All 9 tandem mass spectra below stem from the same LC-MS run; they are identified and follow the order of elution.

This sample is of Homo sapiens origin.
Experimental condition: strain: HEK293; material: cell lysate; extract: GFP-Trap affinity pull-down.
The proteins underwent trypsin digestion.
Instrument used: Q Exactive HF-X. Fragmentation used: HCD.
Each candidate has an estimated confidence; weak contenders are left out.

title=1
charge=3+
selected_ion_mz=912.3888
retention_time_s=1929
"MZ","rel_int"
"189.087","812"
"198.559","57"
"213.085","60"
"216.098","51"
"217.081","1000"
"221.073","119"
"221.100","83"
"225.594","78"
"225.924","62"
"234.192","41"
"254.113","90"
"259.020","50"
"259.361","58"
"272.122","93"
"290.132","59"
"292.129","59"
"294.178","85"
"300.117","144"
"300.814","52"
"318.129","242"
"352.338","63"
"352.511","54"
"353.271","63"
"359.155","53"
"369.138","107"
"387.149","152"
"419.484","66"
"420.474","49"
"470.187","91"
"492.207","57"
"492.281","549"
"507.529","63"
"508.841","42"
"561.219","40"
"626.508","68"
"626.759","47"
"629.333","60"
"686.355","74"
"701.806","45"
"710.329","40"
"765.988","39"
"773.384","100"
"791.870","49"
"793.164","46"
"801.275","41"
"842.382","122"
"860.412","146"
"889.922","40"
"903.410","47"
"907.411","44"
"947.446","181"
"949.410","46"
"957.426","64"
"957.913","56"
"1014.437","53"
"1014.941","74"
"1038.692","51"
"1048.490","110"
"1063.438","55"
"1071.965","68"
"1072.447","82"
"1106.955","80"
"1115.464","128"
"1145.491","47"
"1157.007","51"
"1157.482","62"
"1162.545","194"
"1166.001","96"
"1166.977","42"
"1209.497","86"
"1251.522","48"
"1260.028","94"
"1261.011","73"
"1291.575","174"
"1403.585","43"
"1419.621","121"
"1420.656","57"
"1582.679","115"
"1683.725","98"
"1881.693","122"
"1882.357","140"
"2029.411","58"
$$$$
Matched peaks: 189.087 [a2], 217.081 [b2], 290.132 [a3], 294.178 [y2], 300.117 [b3-H2O], 318.129 [b3], 387.149 [b4-H2O], 492.281 [y4], 629.333 [y5], 686.355 [y6], 701.806 [y13-NH3(2+)], 710.329 [y13(2+)], 773.384 [y7], 791.870 [y14(2+)], 842.382 [y15(2+)], 860.412 [y8], 947.446 [y9], 957.426 [y17(2+)], 1014.437 [y18(2+)], 1014.941 [y18(2+) iso1], 1048.490 [y10], 1063.438 [y19-NH3(2+)], 1071.965 [y19(2+)], 1106.955 [y20-NH3(2+)], 1115.464 [y20(2+)], 1145.491 [y11-NH3], 1157.007 [y21-H2O(2+)], 1157.482 [y21-NH3(2+)], 1162.545 [y11], 1166.001 [y21(2+)], 1209.497 [y22(2+)], 1251.522 [y23-NH3(2+)], 1260.028 [y23(2+)], 1291.575 [y12], 1419.621 [y13], 1582.679 [y14], 1683.725 [y15]
Candidate: SETSTSDNTETYQENTSSSGHPTFK
Est. probability: 0.99
Lower-ranked matches: none close
Calculated mass: 2734.1478 Da
Bonds covered: 20 of 24
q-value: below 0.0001

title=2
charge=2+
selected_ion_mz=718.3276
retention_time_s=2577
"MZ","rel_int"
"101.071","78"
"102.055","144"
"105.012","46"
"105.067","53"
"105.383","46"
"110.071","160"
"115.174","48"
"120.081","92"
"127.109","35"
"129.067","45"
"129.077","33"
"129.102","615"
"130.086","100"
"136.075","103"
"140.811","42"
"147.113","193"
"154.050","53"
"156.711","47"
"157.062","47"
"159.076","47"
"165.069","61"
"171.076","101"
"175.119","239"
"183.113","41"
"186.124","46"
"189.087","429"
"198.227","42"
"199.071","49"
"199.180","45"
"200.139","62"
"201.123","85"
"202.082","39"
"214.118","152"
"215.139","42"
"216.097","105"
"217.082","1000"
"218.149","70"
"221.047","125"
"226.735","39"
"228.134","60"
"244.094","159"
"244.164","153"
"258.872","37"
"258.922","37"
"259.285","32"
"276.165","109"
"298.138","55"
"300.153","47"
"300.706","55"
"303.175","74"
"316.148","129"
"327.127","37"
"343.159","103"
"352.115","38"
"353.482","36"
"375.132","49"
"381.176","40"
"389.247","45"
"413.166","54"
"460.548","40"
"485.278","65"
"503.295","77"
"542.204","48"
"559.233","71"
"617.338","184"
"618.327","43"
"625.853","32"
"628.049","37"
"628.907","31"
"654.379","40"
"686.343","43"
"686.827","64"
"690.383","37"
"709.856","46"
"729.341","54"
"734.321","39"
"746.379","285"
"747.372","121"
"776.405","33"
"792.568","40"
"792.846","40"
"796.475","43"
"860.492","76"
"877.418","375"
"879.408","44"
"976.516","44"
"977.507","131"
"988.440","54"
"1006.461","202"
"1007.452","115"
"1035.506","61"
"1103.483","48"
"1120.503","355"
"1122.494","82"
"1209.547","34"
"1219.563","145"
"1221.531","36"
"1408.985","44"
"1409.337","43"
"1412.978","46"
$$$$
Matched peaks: 102.055 [imm(E)], 175.119 [y1], 186.124 [VN-CO internal], 189.087 [a2], 199.071 [b2-H2O], 200.139 [NL-CO internal], 214.118 [VN internal], 215.139 [LT internal], 216.097 [NE-CO internal], 217.082 [b2], 228.134 [NL internal], 244.094 [NE internal], 276.165 [y2], 298.138 [b3-H2O], 316.148 [b3], 343.159 [EVN internal], 375.132 [NEM internal], 389.247 [y3], 413.166 [b4-NH3], 485.278 [y4-H2O], 503.295 [y4], 542.204 [b5-NH3], 559.233 [b5], 617.338 [y5], 729.341 [y6-NH3], 746.379 [y6], 877.418 [y7], 988.440 [y8-H2O], 1006.461 [y8], 1103.483 [y9-NH3], 1120.503 [y9], 1219.563 [y10]
Candidate: SEVNEMENNLTR
Est. probability: 0.99
Lower-ranked matches: none close
Calculated mass: 1434.6409 Da
Bonds covered: 10 of 11
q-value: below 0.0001

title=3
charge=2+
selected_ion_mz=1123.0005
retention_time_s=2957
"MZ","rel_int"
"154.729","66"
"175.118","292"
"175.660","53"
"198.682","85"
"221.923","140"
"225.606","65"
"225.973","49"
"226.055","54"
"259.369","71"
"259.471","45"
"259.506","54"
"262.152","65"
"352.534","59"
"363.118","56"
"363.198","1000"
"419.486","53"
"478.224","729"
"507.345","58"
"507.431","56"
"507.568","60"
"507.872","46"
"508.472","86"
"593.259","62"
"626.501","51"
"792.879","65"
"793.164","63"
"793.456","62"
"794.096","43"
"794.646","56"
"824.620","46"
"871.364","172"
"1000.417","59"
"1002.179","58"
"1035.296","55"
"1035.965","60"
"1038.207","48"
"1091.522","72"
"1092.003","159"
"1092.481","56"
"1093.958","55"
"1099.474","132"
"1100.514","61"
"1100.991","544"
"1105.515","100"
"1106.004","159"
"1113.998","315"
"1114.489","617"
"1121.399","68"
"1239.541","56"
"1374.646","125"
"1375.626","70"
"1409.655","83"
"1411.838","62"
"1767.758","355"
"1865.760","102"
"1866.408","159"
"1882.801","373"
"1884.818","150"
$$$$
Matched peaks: 175.118 [y1], 262.152 [y2], 363.198 [y3], 478.224 [y4], 593.259 [y5], 871.364 [y7], 1000.417 [y8], 1035.965 [b19(2+)], 1099.474 [y9], 1113.998 [parent-H2O(2+)], 1114.489 [parent-NH3(2+)], 1374.646 [b13], 1767.758 [b16], 1865.760 [b17-NH3], 1882.801 [b17]
Candidate: TGSQGQCTQVRVEFMDDTSR
Est. probability: 0.90
Lower-ranked matches: none close
Calculated mass: 2243.9899 Da
Bonds covered: 8 of 19
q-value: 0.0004

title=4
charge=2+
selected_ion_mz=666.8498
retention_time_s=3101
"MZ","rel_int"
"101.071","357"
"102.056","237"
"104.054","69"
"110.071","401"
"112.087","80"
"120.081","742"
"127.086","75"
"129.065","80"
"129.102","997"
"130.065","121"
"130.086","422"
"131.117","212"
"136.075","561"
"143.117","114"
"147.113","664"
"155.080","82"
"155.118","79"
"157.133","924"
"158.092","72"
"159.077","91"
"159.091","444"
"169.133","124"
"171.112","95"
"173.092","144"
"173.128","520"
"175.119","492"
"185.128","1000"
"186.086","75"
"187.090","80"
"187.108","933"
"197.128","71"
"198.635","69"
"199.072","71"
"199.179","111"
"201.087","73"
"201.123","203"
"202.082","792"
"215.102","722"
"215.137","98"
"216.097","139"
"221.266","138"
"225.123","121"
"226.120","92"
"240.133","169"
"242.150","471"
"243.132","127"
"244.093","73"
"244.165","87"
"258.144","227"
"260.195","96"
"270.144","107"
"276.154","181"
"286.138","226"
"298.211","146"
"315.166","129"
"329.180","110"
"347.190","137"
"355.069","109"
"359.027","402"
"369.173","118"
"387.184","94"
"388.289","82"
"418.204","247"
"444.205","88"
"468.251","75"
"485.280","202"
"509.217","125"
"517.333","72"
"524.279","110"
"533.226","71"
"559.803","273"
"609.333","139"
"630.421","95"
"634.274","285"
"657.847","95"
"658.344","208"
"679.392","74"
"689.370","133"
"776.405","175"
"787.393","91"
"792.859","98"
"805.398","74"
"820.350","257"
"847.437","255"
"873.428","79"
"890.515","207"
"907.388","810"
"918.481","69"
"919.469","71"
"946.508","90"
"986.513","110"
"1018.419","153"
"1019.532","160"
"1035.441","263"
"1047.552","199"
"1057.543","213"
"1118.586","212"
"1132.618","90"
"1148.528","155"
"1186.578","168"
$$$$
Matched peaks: 101.071 [imm(Q)], 102.056 [imm(E)], 112.087 [imm(R-NH3)], 129.102 [y1-H2O], 130.086 [y1-NH3], 147.113 [y1], 187.108 [a2], 215.102 [b2], 258.144 [a3], 276.154 [y2], 286.138 [b3], 329.180 [y3-H2O], 347.190 [y3], 369.173 [b4-H2O], 387.184 [b4], 468.251 [b5-H2O], 524.279 [y9(2+)], 559.803 [y10(2+)], 609.333 [y11(2+)], 657.847 [parent-H2O(2+)], 658.344 [parent-NH3(2+)], 847.437 [y7], 873.428 [b8], 946.508 [y8], 986.513 [b9], 1047.552 [y9], 1057.543 [b10], 1118.586 [y10], 1186.578 [b11]
Candidate: DVATVCRQLAEK
Est. probability: 0.99
Lower-ranked matches: none close
Calculated mass: 1331.6867 Da
Bonds covered: 9 of 11
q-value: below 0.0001
Probable second peptide in the scan: AILQSWTDNER, 2+, precursor 666.83. Ions: 175.119 [y1], 185.128 [b2], 298.211 [b3], 418.204 [y3], 533.226 [y4], 634.274 [y5], 820.350 [y6], 907.388 [y7], 1035.441 [y8], 1148.528 [y9]

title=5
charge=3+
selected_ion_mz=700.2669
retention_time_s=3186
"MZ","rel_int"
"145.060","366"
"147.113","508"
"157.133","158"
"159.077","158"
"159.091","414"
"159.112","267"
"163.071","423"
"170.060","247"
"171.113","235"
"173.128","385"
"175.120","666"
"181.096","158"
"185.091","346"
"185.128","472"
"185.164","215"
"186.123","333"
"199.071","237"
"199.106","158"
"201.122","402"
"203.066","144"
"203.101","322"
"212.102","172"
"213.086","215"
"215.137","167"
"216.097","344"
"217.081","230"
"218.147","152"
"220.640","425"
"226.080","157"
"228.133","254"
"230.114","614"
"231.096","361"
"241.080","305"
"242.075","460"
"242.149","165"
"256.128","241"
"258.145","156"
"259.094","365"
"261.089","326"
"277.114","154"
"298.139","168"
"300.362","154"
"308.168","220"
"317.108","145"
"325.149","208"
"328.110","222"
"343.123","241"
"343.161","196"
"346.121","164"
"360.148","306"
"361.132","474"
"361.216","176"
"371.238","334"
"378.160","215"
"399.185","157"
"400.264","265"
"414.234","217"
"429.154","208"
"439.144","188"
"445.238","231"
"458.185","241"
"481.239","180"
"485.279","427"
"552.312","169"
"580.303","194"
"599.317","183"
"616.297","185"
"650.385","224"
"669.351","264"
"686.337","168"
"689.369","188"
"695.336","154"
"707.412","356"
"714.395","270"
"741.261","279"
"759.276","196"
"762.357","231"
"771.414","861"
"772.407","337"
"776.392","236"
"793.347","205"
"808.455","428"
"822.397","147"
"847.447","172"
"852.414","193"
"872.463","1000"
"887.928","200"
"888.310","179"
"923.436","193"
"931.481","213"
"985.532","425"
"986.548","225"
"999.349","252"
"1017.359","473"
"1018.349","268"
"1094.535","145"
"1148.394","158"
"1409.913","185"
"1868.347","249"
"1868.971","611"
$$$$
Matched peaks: 145.060 [b2], 163.071 [y2], 277.114 [y3], 325.149 [b4-H2O], 343.161 [b4], 360.148 [y4-H2O], 361.132 [y4-NH3], 378.160 [y4], 458.185 [b5], 741.261 [b8-H2O], 759.276 [b8], 888.310 [b9], 999.349 [b10-H2O], 1017.359 [b10], 1148.394 [b11]
Candidate: SGPTDDGEEEMEEDTVTNGS
Est. probability: 0.90
Lower-ranked matches: none close
Calculated mass: 2097.7804 Da
Bonds covered: 10 of 19
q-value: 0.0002

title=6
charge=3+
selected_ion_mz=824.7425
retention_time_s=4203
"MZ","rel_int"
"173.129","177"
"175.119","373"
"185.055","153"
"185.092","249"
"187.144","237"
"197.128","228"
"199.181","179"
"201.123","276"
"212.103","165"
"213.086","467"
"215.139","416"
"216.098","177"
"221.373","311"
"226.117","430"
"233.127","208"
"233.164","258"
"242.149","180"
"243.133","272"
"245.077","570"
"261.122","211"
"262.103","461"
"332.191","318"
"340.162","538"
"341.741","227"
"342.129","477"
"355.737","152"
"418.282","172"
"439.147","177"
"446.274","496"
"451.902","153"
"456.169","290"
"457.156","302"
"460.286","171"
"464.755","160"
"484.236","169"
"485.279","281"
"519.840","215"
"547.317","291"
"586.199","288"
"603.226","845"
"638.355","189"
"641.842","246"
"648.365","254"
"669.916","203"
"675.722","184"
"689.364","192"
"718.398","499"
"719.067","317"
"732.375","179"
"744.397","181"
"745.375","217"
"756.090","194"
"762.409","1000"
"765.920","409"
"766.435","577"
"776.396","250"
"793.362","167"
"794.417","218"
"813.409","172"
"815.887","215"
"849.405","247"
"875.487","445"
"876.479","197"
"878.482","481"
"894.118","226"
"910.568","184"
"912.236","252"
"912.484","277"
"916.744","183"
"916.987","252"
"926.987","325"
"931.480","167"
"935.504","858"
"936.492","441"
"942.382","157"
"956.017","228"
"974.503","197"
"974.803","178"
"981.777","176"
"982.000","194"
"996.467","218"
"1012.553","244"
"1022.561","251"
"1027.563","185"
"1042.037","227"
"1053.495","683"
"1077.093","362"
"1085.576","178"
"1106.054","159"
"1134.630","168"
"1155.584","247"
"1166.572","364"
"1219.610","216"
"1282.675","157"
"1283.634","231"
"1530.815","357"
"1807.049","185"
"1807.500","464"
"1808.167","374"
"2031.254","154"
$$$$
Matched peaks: 245.077 [y2-NH3], 262.103 [y2], 418.282 [a4], 446.274 [b4], 464.755 [b8(2+)], 586.199 [y5-NH3], 603.226 [y5], 765.920 [b13(2+)], 878.482 [b15(2+)], 926.987 [b16-NH3(2+)], 935.504 [b16(2+)], 942.382 [y8], 1027.563 [b9], 1106.054 [b19(2+)]
Candidate: KGLFPFTHVKIFDPQNPDENE
Est. probability: 0.90
Lower-ranked matches: none close
Calculated mass: 2471.2121 Da
Bonds covered: 7 of 20
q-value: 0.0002

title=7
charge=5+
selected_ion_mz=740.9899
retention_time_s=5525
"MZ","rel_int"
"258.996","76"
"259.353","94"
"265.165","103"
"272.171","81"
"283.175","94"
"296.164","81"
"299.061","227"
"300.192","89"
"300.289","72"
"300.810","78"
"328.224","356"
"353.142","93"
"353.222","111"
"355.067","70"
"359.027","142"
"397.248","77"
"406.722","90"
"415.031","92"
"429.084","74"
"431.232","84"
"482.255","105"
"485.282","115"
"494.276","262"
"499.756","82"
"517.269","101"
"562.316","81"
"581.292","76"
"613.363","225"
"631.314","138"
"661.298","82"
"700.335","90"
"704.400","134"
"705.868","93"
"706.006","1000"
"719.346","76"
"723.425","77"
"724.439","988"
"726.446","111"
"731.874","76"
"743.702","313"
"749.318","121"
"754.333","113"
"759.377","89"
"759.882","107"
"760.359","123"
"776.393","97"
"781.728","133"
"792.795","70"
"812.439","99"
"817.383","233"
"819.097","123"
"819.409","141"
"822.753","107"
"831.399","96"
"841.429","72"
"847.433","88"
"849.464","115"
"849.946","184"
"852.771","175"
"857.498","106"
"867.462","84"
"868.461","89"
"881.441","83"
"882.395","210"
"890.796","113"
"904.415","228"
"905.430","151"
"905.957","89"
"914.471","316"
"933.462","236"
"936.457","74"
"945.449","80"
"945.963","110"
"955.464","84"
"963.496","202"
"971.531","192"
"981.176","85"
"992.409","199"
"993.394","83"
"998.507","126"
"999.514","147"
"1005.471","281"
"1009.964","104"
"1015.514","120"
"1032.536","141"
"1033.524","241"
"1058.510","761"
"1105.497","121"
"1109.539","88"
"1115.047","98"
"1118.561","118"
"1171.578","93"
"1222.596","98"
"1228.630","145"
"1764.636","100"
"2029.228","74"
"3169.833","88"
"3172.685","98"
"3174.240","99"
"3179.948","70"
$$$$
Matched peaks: 272.171 [y5-NH3(2+)], 328.224 [b3], 397.248 [b4-H2O], 406.722 [y7(2+)], 499.756 [y9(2+)], 562.316 [b5], 581.292 [y10(2+)], 706.006 [y18(3+)], 743.702 [y19(3+)], 759.377 [y13(2+)], 759.882 [y13(2+) iso1], 812.439 [y7], 819.097 [y21(3+)], 852.771 [y22(3+)], 933.462 [b9], 936.457 [y16-H2O(2+)], 945.449 [y16(2+)], 998.507 [y9], 999.514 [y9 iso1], 1009.964 [y17(2+)], 1015.514 [b10-NH3], 1032.536 [b10], 1058.510 [y18(2+)], 1115.047 [y19(2+)], 1171.578 [y20(2+)]
Candidate: TLLSFAQGDVITLLIPEEKDGWLYGEHDVSKAR
Est. probability: 0.90
Lower-ranked matches: none close
Calculated mass: 3699.9148 Da
Bonds covered: 15 of 32
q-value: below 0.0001

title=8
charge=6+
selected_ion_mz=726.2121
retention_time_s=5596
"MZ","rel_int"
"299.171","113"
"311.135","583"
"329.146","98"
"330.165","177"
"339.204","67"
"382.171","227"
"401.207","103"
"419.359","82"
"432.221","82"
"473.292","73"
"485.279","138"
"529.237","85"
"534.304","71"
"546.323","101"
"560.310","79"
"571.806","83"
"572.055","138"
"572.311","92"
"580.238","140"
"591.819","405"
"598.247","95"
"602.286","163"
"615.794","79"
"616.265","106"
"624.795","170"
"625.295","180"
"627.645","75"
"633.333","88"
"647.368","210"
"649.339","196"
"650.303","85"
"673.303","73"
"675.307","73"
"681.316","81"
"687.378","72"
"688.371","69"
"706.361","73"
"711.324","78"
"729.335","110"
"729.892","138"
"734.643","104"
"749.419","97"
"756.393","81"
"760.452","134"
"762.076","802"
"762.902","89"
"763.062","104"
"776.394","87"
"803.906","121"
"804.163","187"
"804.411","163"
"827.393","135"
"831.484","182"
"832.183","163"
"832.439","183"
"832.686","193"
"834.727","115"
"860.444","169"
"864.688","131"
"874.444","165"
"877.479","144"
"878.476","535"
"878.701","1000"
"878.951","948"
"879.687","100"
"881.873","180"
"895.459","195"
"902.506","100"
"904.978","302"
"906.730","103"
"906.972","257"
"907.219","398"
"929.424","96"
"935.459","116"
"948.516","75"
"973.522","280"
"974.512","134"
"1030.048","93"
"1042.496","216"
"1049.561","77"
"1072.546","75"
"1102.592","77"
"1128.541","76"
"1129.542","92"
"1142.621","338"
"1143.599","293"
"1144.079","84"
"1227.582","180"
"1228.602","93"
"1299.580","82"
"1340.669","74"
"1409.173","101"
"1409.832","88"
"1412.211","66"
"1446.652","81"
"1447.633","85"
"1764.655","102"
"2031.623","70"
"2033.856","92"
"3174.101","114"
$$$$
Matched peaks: 299.171 [IGQ internal], 311.135 [b3-H2O], 329.146 [b3], 330.165 [SEL internal], 339.204 [PQL internal], 382.171 [b4-H2O], 529.237 [LYDH internal], 534.304 [y9(2+)], 560.310 [y5], 591.819 [y10(2+)], 598.247 [b6-H2O], 616.265 [b6], 649.339 [y11(2+)], 711.324 [b7-H2O], 729.335 [b7], 762.076 [y20(3+)], 895.459 [y24(3+)], 904.978 [y16(2+)], 973.522 [y17(2+)], 1030.048 [y18(2+)], 1142.621 [y20(2+)]
Candidate: EQAASELIGQLYDHITEAVPQLHGEVLLDDRTHLTIGNR
Est. probability: 0.90
Lower-ranked matches: none close
Calculated mass: 4351.2197 Da
Bonds covered: 12 of 38
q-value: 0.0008
Probable second peptide in the scan: TLEEGHDFIQEFPGSPAFAALTSIAQK, 4+, precursor 726.86. Ions: 546.323 [y5], 647.368 [y6], 760.452 [y7], 1299.580 [b11], 1446.652 [b12]

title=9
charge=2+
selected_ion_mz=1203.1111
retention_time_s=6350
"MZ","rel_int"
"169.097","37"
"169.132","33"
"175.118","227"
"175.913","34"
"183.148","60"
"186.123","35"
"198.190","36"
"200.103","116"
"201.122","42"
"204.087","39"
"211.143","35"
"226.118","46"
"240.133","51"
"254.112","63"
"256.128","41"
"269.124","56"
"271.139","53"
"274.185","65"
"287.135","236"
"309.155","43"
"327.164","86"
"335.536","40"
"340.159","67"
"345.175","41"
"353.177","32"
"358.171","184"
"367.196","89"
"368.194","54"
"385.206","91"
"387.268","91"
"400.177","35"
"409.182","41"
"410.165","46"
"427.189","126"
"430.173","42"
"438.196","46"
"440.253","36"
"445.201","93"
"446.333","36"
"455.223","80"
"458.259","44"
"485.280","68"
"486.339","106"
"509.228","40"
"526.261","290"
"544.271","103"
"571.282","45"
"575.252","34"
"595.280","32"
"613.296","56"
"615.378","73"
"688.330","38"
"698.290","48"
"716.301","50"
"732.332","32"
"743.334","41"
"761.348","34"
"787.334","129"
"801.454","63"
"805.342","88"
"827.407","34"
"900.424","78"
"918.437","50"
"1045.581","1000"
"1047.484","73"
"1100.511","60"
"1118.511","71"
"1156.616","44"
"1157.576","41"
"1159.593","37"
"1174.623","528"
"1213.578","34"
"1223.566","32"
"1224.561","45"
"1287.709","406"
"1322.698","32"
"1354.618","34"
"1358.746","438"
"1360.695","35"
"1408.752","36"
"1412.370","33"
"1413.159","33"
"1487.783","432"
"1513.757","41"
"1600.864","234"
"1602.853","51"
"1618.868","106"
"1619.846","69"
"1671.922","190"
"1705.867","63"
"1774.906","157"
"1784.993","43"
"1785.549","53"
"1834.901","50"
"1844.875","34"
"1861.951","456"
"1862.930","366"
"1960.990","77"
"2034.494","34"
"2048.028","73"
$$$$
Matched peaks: 175.118 [y1], 200.103 [AQ internal], 269.124 [b3-H2O], 271.139 [AQA internal], 274.185 [y2], 287.135 [b3], 340.159 [b4-H2O], 345.175 [ASVS internal], 358.171 [b4], 385.206 [ALEA internal], 387.268 [y3], 427.189 [b5-H2O], 445.201 [b5], 486.339 [y4], 526.261 [b6-H2O], 544.271 [b6], 613.296 [b7-H2O], 615.378 [y5], 716.301 [b8-H2O], 787.334 [b9-H2O], 801.454 [y6], 805.342 [b9], 900.424 [b10-H2O], 918.437 [b10], 1045.581 [y8], 1047.484 [b11], 1100.511 [b12-H2O], 1118.511 [b12], 1156.616 [y9-H2O], 1159.593 [y21(2+)], 1174.623 [y9], 1213.578 [b13-H2O], 1287.709 [y10], 1358.746 [y11], 1487.783 [y12], 1600.864 [y13], 1671.922 [y14], 1774.906 [y15], 1861.951 [y16], 1960.990 [y17], 2048.028 [y18]
Candidate: SAQASVSCALEALEPFWEVLVR
Est. probability: 0.99
Lower-ranked matches: none close
Calculated mass: 2404.2097 Da
Bonds covered: 19 of 21
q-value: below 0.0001